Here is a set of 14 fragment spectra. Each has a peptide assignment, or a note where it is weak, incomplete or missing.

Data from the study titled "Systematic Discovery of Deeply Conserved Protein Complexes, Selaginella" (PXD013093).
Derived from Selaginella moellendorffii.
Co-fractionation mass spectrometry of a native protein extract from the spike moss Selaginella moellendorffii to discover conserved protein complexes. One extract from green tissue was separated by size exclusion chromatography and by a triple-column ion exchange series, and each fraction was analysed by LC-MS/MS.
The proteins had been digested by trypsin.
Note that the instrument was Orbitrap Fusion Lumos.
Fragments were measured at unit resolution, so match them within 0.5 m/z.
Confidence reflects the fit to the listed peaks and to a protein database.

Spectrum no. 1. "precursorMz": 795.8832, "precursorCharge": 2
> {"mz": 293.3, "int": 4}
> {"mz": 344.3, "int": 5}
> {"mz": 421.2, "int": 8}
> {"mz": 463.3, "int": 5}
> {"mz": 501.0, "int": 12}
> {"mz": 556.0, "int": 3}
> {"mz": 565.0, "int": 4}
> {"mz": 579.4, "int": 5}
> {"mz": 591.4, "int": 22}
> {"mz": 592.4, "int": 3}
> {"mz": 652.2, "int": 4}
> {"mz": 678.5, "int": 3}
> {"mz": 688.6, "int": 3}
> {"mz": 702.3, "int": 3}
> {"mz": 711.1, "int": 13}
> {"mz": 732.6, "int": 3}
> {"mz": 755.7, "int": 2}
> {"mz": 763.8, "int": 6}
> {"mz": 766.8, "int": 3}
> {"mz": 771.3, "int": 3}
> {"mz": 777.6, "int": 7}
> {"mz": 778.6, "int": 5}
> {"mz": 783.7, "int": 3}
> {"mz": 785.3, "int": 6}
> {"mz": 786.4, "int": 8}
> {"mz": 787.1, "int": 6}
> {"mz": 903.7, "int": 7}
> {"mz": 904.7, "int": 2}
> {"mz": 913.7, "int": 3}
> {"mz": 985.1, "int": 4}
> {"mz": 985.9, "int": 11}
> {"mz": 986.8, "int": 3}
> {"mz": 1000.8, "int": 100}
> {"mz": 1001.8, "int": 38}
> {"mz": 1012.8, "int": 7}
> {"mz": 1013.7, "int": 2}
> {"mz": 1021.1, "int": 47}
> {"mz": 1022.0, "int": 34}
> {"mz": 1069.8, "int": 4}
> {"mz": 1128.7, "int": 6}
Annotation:
y4	579.4
y5	678.5
y7	903.7
y8	1000.8
y8²⁺	501.0
y9	1128.7
y9²⁺	565.0
y11²⁺	711.1
b4	463.3
b5	591.4
b6	688.6
b8	913.7
b9	1012.8
p-H2O²⁺	786.4
b5+i	592.4
y7+i	904.7
y8+i	1001.8
b9+i	1013.7
Top candidate: AVYEQPPQVQEM(+15.99)R - 99%
Formula: C68H107N19O23S
Bond coverage: 6 of 12

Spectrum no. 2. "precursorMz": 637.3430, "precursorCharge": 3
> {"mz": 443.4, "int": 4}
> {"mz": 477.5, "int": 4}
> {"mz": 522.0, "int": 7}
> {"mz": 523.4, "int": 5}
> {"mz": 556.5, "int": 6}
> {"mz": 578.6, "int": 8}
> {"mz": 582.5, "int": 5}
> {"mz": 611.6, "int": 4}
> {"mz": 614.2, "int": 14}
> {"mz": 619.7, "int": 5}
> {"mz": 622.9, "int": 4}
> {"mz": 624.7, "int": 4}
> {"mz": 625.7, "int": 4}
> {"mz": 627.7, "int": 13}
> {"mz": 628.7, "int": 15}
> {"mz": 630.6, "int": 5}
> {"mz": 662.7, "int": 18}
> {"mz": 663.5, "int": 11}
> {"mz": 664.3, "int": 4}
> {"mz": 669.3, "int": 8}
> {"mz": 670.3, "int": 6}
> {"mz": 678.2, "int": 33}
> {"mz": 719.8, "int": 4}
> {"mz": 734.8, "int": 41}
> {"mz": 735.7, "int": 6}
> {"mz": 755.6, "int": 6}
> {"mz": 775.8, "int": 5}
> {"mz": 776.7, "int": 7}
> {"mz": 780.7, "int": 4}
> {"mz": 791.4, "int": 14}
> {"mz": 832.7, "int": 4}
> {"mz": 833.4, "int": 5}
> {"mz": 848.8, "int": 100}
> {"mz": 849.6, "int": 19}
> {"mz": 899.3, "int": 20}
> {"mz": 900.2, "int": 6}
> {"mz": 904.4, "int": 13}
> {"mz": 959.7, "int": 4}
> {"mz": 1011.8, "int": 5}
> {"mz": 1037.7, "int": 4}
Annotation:
y4	523.4
y9²⁺	578.6
y10²⁺	614.2
y11²⁺	678.2
y12²⁺	734.8
y13²⁺	791.4
y14²⁺	848.8
y15²⁺	899.3
b4	443.4
b5	556.5
b7	755.6
Top candidate: LTDLLQAIYVEQPHNR - 99%
Formula: C85H136N24O26
Bond coverage: 8 of 15

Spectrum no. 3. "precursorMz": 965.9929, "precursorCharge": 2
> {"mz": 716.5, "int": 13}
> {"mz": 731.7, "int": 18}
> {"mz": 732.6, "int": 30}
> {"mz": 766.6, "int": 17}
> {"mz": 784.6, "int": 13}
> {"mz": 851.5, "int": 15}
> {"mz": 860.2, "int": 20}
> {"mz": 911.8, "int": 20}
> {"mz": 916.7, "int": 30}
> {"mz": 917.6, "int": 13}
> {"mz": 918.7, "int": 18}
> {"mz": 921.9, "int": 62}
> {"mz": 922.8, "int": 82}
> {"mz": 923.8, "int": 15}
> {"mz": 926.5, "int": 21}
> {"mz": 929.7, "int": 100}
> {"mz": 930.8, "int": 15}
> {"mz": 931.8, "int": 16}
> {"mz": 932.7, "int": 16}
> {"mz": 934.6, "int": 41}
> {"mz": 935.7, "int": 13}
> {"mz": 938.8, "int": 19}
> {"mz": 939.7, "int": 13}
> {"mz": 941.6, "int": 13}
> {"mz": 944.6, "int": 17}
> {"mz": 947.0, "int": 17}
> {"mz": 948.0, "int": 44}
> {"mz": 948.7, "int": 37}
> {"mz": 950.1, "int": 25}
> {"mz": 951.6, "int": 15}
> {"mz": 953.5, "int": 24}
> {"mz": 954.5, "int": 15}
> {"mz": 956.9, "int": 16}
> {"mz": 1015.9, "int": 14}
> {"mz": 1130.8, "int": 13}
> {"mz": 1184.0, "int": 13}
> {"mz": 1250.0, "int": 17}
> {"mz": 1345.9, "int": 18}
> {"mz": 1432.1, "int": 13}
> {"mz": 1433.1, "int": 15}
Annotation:
y6	716.5
y10	1130.8
y12	1345.9
y16²⁺	860.2
b8-NH3	784.6
y8 or b9	916.7
y9 or b10	1015.9
Top candidate: LVASNTSQDVEAELEAVR - 90%
Formula: C80H135N23O32
Bond coverage: 4 of 17
Protein: Elongation factor-like 1 (SELMODRAFT_437623, D8QNG7)
Species: Selaginella moellendorffii

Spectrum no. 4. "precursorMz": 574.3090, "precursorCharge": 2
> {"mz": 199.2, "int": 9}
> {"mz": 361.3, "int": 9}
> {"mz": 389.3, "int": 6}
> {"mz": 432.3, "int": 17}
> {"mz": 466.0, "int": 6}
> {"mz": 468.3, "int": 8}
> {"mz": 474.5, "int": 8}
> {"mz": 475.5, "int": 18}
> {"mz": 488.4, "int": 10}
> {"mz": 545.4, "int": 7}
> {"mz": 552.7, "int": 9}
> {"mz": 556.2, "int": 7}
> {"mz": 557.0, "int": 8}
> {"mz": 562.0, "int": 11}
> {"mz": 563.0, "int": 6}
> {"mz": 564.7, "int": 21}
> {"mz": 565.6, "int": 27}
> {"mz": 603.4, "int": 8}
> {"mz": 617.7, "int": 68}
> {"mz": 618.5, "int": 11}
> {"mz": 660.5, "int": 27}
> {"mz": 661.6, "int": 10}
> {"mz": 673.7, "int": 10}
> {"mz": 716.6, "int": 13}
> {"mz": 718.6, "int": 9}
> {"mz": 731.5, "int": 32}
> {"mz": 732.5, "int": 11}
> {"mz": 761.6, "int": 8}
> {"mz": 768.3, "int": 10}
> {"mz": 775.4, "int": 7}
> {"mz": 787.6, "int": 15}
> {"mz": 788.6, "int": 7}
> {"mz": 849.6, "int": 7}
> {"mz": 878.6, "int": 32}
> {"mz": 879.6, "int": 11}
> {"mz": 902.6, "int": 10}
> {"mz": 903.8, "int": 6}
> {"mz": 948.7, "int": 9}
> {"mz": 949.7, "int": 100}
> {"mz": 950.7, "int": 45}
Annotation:
y3	361.3
y4	432.3
y5	545.4
y6	660.5
y7	731.5
y8	878.6
y9	949.7
y9²⁺	475.5
b2	199.2
b5	488.4
b6	603.4
b7	716.6
b8	787.6
b9	902.6
a4	389.3
p-H2O²⁺	565.6
y6+i	661.6
y7+i	732.5
b8+i	788.6
y8+i	879.6
y9+i	950.7
Top candidate: VVAFADLADAR - 99%
Formula: C51H82N14O16
Bond coverage: 8 of 10

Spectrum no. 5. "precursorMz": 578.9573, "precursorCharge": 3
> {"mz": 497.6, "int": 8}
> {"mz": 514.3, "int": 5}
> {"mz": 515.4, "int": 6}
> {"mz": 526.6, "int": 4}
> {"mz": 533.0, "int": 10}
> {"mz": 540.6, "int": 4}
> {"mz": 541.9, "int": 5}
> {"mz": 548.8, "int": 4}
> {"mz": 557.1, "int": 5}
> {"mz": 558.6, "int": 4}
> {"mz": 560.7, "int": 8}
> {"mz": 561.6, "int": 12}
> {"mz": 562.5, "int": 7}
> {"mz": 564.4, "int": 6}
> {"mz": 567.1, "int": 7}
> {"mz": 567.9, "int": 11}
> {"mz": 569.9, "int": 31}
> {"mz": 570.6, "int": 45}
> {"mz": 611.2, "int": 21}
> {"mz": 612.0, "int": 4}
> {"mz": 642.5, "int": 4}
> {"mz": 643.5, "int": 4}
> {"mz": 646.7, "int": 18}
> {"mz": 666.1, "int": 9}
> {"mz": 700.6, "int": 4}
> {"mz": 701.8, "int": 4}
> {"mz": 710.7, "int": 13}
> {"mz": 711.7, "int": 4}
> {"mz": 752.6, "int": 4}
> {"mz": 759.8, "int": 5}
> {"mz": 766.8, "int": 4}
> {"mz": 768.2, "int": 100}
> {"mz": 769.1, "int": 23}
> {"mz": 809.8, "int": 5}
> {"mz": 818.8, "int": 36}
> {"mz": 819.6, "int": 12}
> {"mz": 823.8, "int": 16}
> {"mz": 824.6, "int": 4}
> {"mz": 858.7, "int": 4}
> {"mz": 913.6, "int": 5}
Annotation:
y8²⁺	497.6
y10²⁺	611.2
y11²⁺	646.7
y12²⁺	710.7
y13²⁺	768.2
y14²⁺	818.8
Top candidate: VTDQAPENKYEALEK - 99%
Formula: C75H119N19O28
Bond coverage: 6 of 14

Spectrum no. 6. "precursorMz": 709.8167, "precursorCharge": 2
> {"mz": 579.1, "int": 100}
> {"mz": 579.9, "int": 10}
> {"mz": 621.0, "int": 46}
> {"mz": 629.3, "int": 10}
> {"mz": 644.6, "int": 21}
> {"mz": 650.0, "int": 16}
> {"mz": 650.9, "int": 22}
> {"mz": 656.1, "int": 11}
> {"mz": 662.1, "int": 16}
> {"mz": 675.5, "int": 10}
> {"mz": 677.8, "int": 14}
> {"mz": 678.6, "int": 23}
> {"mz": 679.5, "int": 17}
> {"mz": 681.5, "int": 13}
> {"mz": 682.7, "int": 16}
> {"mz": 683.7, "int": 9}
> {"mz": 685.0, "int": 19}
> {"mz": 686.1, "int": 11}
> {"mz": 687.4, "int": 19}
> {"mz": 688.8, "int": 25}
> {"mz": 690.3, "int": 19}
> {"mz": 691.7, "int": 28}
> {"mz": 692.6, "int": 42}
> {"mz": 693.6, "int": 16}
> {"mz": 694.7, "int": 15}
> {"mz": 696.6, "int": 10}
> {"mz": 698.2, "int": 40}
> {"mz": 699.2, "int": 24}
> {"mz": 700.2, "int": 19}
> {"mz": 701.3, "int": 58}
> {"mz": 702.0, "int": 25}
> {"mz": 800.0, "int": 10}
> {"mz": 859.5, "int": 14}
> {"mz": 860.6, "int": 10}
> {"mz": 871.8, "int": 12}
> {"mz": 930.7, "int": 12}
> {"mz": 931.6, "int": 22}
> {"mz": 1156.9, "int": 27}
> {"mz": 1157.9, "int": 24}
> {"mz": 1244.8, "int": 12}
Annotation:
y7	859.5
y8	930.7
y10²⁺	579.1
p-H2O²⁺	701.3
Top candidate: M(+15.99)DPEADQQAELR - 99%
Formula: C56H91N17O24S
Bond coverage: 3 of 11
Protein: Major facilitator superfamily (MFS) profile domain-containing protein (SELMODRAFT_441647, D8RLL7)
Species: Selaginella moellendorffii

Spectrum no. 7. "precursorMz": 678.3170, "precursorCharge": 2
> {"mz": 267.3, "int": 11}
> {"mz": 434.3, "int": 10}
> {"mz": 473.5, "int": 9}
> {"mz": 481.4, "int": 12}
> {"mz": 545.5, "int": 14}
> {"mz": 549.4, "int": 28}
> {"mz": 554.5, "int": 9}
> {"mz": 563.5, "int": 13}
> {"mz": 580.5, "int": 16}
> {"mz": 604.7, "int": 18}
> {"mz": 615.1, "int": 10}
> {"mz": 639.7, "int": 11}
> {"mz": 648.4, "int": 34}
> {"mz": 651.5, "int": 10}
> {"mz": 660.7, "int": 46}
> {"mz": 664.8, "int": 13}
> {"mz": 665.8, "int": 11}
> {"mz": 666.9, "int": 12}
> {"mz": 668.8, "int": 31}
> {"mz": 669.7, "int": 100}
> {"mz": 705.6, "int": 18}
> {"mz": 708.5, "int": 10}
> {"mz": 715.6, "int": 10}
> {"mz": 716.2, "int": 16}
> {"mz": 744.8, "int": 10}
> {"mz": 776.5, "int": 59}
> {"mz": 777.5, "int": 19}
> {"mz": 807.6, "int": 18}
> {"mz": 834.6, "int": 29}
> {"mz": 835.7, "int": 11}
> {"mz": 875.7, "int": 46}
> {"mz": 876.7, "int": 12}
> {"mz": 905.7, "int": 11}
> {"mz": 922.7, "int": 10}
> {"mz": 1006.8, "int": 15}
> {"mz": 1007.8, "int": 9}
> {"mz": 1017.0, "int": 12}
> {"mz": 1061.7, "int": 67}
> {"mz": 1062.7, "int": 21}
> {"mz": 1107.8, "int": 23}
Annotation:
y4	434.3
y5	549.4
y6	648.4
y7	776.5
y8	875.7
y10	1061.7
b4	481.4
b5	580.5
b6	708.5
b7	807.6
b8	922.7
b8-NH3	905.7
a2	267.3
p-H2O²⁺	669.7
y7+i	777.5
y8+i	876.7
y10+i	1062.7
Top candidate: FFGEVQVDSDGR - 99%
Formula: C59H86N16O21
Bond coverage: 6 of 11
Protein: Alpha-1,4 glucan phosphorylase (SELMODRAFT_164611, D8QTF4)
Species: Selaginella moellendorffii

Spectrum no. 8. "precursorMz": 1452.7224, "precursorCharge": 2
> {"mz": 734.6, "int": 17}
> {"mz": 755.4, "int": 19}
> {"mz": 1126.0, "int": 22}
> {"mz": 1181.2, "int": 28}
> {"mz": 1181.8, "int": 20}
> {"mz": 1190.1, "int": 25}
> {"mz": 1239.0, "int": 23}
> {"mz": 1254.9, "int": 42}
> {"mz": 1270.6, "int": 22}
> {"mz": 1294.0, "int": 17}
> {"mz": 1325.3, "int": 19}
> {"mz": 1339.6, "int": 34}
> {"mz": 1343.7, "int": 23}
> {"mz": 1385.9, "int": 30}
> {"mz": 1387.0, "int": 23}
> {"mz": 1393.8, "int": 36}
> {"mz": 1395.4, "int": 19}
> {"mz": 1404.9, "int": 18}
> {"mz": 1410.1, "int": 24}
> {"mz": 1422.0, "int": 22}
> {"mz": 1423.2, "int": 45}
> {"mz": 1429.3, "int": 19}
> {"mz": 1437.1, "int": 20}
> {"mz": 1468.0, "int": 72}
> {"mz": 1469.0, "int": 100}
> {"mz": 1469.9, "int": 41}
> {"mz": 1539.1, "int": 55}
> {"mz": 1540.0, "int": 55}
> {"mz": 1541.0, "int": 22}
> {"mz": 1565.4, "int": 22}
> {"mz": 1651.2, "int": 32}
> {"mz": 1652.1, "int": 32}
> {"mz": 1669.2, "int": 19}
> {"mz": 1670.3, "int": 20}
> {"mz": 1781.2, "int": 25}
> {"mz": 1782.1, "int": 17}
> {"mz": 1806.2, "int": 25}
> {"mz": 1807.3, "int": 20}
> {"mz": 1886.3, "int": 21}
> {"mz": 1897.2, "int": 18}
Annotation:
y7	734.6
y12	1254.9
y16	1669.2
y17	1806.2
b7	755.4
b16	1651.2
b14-H2O	1404.9
b16+i	1652.1
y16+i	1670.3
y17+i	1807.3
Top candidate: (+42.01)-ADLADQVSSAVHSVIDSFQSAPQAPPPK - 60%

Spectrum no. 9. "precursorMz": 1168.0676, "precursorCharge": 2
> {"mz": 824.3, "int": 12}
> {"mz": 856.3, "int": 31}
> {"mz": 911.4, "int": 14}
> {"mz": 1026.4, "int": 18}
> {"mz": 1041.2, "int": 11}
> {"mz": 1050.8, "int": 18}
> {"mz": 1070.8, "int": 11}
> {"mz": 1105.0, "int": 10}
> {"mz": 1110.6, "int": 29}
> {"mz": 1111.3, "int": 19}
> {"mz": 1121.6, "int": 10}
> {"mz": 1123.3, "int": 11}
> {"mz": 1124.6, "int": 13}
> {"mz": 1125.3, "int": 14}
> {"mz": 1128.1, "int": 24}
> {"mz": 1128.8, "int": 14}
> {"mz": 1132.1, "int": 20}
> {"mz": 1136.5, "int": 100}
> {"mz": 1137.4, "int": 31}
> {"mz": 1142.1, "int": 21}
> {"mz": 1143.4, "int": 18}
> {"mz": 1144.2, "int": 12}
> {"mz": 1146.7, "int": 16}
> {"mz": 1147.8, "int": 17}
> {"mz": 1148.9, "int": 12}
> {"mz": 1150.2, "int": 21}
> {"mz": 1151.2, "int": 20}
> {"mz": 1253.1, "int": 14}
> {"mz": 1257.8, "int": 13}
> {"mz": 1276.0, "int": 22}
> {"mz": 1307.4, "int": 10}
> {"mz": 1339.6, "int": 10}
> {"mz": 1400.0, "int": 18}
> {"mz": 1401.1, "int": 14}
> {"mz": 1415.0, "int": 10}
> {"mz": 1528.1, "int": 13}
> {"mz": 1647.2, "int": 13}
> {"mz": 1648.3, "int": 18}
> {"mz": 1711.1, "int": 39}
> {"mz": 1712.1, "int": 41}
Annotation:
y9	1050.8
y11	1253.1
y12	1400.0
y15	1711.1
y15²⁺	856.3
y10-H2O	1147.8
y10-H2O+i	1148.9
y12+i	1401.1
y15+i	1712.1
Top candidate: GYYIQPTIFSDVKDDM(+15.99)AISR - 60%

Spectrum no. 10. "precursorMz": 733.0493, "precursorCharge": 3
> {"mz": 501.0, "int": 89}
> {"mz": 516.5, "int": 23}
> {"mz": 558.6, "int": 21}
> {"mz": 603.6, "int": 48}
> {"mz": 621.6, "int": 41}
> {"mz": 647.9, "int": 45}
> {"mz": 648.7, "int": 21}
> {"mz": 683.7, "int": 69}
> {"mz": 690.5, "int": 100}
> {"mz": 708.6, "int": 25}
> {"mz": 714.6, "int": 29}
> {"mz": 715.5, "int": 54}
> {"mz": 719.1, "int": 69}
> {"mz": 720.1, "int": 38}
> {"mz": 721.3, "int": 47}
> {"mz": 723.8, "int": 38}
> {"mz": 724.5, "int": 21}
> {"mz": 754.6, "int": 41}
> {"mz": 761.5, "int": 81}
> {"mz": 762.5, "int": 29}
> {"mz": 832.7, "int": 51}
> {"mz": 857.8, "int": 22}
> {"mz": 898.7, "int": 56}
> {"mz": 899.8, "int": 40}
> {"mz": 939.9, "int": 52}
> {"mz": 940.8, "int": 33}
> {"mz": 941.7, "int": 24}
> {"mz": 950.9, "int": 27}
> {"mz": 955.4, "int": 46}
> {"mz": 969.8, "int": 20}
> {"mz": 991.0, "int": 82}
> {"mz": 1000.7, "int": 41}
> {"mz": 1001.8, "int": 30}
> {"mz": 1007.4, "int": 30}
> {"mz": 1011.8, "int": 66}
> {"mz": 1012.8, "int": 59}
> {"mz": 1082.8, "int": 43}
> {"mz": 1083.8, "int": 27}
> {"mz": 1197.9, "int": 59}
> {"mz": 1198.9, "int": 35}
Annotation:
y4	516.5
y5	603.6
y6	690.5
y7	761.5
y8	832.7
y10	1000.7
y10²⁺	501.0
y11²⁺	558.6
y17²⁺	857.8
y19²⁺	950.9
y20²⁺	1007.4
b9	898.7
b11	1082.8
b13²⁺	647.9
b14²⁺	683.7
b15²⁺	719.1
b16²⁺	754.6
y7+i	762.5
b9+i	899.8
y10+i	1001.8
b11+i	1083.8
Top candidate: ALIDAADDLLADPAAASSDLLR - 99%
Formula: C94H157N25O35
Bond coverage: 12 of 21
Protein: Ubiquitin-like modifier-activating enzyme 5 (SELMODRAFT_441397, D8RJ76)
Species: Selaginella moellendorffii

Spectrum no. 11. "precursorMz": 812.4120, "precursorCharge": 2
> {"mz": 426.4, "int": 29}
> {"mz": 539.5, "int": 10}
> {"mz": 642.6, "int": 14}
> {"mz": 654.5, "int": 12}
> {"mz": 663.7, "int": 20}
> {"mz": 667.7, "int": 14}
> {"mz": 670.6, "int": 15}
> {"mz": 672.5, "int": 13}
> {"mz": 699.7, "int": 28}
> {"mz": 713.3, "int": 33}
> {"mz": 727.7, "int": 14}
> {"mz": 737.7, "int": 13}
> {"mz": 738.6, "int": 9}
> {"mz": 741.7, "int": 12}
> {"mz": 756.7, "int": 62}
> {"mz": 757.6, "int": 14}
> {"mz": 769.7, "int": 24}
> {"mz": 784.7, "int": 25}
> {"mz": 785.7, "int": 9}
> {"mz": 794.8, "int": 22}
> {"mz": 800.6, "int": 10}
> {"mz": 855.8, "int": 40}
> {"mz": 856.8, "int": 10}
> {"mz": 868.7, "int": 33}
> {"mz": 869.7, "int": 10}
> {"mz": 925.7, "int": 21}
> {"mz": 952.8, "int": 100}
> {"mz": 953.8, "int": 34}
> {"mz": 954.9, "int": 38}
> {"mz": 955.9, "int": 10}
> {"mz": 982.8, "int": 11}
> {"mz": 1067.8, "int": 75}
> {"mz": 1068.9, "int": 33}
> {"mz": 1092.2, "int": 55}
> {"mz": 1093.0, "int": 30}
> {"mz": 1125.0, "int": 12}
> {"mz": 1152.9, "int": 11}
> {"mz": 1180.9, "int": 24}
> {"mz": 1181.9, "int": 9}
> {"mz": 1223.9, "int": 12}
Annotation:
y6	727.7
y7	784.7
y8	855.8
y9	952.8
y10	1067.8
y11	1180.9
b5	672.5
b6	769.7
b3-H2O	426.4
b4-H2O	539.5
b5-H2O	654.5
a6	741.7
y7+i	785.7
y8+i	856.8
y9+i	953.8
y10+i	1068.9
y11+i	1181.9
Top candidate: EWQIDPAGPSPWLK - 99%
Formula: C77H110N18O21
Bond coverage: 6 of 13

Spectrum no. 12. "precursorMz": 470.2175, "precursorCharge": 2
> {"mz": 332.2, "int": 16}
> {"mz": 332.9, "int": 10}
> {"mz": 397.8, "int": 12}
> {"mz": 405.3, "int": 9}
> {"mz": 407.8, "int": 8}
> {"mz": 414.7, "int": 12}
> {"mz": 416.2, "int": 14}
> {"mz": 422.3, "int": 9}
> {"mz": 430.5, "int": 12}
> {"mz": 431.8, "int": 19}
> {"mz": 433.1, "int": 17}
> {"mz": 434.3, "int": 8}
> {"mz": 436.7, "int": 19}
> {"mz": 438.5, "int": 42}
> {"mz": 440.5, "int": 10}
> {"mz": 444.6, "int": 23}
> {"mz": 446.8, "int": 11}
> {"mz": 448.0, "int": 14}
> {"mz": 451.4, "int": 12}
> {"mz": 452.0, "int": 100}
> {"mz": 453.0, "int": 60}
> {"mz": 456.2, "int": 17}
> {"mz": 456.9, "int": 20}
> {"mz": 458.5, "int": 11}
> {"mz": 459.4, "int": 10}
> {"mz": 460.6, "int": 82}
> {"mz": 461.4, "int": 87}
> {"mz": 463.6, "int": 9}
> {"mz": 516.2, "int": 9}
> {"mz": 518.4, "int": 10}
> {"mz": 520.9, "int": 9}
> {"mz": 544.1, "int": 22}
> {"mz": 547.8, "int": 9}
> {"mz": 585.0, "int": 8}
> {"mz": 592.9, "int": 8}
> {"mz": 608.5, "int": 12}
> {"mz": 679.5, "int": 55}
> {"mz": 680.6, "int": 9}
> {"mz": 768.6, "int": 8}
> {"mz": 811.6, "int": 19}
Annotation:
y5	608.5
y6	679.5
b3	332.2
y6+i	680.6
Top candidate: M(+15.99)IAEAM(+15.99)NK - 95%
Formula: C37H66N10O14S2
Bond coverage: 2 of 7

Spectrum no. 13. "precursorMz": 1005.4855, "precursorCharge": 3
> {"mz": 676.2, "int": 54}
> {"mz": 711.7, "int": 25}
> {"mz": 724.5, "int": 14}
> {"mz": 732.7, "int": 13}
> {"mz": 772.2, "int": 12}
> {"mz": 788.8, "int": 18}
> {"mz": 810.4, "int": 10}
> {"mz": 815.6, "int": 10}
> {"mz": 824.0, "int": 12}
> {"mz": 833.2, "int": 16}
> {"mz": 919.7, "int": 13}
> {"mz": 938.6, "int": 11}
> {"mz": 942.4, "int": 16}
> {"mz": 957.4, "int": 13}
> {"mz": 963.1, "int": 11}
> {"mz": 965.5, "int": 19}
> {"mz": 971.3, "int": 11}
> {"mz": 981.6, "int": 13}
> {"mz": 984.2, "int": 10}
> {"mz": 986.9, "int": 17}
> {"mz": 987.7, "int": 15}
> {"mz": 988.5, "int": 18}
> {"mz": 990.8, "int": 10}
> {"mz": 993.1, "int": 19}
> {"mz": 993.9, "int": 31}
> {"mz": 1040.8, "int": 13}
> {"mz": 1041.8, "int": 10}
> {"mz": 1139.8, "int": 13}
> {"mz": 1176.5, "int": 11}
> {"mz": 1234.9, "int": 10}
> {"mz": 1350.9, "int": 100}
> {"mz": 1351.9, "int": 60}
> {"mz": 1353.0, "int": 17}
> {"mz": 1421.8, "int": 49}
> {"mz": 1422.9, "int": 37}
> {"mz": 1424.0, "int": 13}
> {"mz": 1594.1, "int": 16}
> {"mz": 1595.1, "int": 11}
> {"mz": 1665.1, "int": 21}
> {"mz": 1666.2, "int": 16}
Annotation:
y9	1040.8
y10	1139.8
y12	1350.9
y12²⁺	676.2
y13	1421.8
y13²⁺	711.7
b14	1594.1
b15	1665.1
b15²⁺	833.2
b17²⁺	938.6
b14-H2O²⁺	788.8
y9+i	1041.8
y13+i	1422.9
b14+i	1595.1
b15+i	1666.2
Top candidate: KPSEEVSTAYWTTIAPNVDDYNSSLAR - 60%

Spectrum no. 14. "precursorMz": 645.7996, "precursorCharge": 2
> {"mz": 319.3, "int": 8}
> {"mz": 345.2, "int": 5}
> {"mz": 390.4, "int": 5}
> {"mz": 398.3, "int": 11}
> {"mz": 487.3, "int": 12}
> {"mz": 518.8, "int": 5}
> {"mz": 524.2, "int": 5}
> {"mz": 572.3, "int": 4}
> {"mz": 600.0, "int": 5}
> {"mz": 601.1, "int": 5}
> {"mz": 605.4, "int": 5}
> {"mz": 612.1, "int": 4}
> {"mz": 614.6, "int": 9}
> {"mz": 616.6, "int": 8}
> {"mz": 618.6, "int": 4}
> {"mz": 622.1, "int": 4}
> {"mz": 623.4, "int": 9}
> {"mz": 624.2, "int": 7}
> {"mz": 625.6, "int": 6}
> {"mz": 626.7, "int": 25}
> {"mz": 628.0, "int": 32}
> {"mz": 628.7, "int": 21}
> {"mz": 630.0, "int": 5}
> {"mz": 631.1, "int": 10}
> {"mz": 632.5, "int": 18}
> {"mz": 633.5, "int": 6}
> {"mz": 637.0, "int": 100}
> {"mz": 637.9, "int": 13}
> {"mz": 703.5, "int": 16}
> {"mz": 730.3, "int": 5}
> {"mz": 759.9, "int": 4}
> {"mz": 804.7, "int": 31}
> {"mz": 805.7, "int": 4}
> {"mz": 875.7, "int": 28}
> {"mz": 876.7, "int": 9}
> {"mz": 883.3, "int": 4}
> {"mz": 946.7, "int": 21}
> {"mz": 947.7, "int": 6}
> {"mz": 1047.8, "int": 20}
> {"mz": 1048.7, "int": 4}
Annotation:
y3	319.3
y4	390.4
y6	632.5
y7	703.5
y8	804.7
y9	875.7
y10	946.7
y11	1047.8
b3	345.2
b5	487.3
y6-H2O	614.6
b4-H2O	398.3
p-H2O²⁺	637.0
y6+i	633.5
y8+i	805.7
y9+i	876.7
y10+i	947.7
y11+i	1048.7
Top candidate: DQTAATANQAGDK - 99%
Formula: C50H83N17O23
Bond coverage: 8 of 12